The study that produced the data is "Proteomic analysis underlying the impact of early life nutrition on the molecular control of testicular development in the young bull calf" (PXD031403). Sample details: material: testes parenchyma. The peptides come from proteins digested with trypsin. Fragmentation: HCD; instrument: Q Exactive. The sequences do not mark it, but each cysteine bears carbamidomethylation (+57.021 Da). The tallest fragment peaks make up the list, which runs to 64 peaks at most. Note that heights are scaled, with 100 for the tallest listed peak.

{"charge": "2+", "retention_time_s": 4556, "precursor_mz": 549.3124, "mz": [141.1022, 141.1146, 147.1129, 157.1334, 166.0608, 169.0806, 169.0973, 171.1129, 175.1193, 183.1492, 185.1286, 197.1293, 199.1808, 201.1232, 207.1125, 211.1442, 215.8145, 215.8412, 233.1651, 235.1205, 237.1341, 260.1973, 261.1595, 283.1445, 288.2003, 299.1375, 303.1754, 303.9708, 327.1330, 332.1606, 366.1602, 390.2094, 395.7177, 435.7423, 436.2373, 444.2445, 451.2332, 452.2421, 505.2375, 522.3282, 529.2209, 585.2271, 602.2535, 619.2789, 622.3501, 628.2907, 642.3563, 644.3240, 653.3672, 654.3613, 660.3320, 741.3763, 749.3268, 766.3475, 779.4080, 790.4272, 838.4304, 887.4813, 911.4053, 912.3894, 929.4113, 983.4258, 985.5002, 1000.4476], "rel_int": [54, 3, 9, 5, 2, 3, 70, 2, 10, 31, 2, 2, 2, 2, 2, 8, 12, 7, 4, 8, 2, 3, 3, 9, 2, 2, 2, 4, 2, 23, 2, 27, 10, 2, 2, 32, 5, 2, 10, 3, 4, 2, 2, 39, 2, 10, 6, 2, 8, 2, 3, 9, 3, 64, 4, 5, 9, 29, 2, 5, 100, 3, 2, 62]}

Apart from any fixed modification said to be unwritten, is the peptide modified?
No, none.

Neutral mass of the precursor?
It comes to 1096.610 Da, via (m/z − 1.00728) × 2.

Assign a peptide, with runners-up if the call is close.
PLPHMYVIK
Chance of being right: 0.99

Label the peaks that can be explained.
y1	147.1129
a2	183.1492
b2	211.1442
y2	260.1973
y6++	395.7177
y7++	444.2445
y4	522.3282
y5	653.3672
y6	790.4272
b7	838.4304
y7	887.4813

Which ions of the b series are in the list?
b2 and b7.

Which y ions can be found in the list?
y1, y2, y4, y5, y6 and y7.